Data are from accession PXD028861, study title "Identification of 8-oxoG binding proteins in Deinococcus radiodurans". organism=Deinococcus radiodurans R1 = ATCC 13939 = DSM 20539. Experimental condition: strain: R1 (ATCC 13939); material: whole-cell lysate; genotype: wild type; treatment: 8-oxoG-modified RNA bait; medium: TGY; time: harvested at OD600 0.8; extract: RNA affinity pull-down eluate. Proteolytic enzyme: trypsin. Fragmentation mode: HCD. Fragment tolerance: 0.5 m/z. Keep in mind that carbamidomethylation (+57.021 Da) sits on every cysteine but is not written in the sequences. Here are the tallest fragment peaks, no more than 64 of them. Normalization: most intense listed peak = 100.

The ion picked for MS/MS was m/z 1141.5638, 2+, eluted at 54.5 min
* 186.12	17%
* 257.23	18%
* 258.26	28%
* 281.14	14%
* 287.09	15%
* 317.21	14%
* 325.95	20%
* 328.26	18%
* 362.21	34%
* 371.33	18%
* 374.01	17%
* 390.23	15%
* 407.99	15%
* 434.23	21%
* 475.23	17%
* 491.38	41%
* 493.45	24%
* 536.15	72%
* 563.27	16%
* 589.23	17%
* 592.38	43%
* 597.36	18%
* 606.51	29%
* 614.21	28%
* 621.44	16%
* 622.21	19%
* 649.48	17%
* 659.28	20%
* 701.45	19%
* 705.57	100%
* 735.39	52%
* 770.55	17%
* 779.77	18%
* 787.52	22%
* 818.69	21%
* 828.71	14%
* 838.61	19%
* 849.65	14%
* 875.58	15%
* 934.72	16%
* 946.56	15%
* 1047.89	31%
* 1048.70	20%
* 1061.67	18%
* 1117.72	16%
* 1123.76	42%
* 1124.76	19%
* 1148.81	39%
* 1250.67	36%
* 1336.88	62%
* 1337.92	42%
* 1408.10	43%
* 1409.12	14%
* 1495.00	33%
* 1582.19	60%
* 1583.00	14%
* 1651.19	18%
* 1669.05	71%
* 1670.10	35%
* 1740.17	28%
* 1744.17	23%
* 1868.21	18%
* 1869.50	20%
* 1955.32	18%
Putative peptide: AANASQASSSASTTQTILTGGTTR [near certain]
Matched intensity: 57%
Protein: MurNAc-LAA domain-containing protein (DR_1469, Q9RUC0)
Measured neutral mass: 2281.113 Da
Order not shown by the fragments: A1-N3, S12-T13, Q15-T16, G21-R24
Assignments:
* 186.12	17% = none
* 257.23	18% = b3
* 258.26	28% = y2-H2O
* 281.14	14% = none
* 287.09	15% = none
* 317.21	14% = none
* 325.95	20% = none
* 328.26	18% = b4
* 362.21	34% = none
* 371.33	18% = none
* 374.01	17% = none
* 390.23	15% = none
* 407.99	15% = none
* 434.23	21% = y4
* 475.23	17% = none
* 491.38	41% = y5
* 493.45	24% = none
* 536.15	72% = none
* 563.27	16% = none
* 589.23	17% = none
* 592.38	43% = y6
* 597.36	18% = b7-NH3
* 606.51	29% = none
* 614.21	28% = b7
* 621.44	16% = none
* 622.21	19% = none
* 649.48	17% = none
* 659.28	20% = none
* 701.45	19% = b8
* 705.57	100% = y7
* 735.39	52% = none
* 770.55	17% = b9-H2O
* 779.77	18% = none
* 787.52	22% = none
* 818.69	21% = y8
* 828.71	14% = none
* 838.61	19% = none
* 849.65	14% = none
* 875.58	15% = b10
* 934.72	16% = y19 2+
* 946.56	15% = b11
* 1047.89	31% = y10
* 1048.70	20% = y10 isotope
* 1061.67	18% = none
* 1117.72	16% = b13-NH3
* 1123.76	42% = none
* 1124.76	19% = none
* 1148.81	39% = y11
* 1250.67	36% = none
* 1336.88	62% = y13
* 1337.92	42% = y13 isotope
* 1408.10	43% = y14
* 1409.12	14% = y14 isotope
* 1495.00	33% = y15
* 1582.19	60% = y16
* 1583.00	14% = y16 isotope
* 1651.19	18% = none
* 1669.05	71% = y17
* 1670.10	35% = y17 isotope
* 1740.17	28% = y18
* 1744.17	23% = none
* 1868.21	18% = y19
* 1869.50	20% = none
* 1955.32	18% = y20